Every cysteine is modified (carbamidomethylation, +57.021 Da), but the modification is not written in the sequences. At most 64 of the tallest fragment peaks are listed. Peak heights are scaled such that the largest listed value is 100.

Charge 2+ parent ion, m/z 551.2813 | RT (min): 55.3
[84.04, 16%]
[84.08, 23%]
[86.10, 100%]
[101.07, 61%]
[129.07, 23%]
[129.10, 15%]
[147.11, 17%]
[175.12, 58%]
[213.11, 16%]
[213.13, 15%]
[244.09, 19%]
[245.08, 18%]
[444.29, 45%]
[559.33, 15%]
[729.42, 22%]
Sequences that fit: {"GADEGLDLGVR": 0.99}
Modifications: none
Molecular formula: C45H76N14O18
Monoisotopic mass: 1100.5462 Da
Error: +1.7 ppm
Matched intensity: 81%
Backbone bonds with an ion: 6 of 10
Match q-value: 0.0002
Order taken from the database: G1-A2, G5-L6, L8-V10
Peak identities:
imm(L/I): 86.10
a(2): 101.07
y(1): 175.12
y(4): 444.29
b(2): 129.07
y(7): 729.42
b(3): 244.09
DE internal: 245.08
imm(E-H2O): 84.04
y(5): 559.33

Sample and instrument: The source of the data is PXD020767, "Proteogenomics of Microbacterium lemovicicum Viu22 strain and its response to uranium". Sample species: Microbacterium sp. LEw-1055. Recorded for this sample: strain: Viu22. Enzymatic digestion was performed using trypsin. Instrument for these spectra: Q Exactive HF.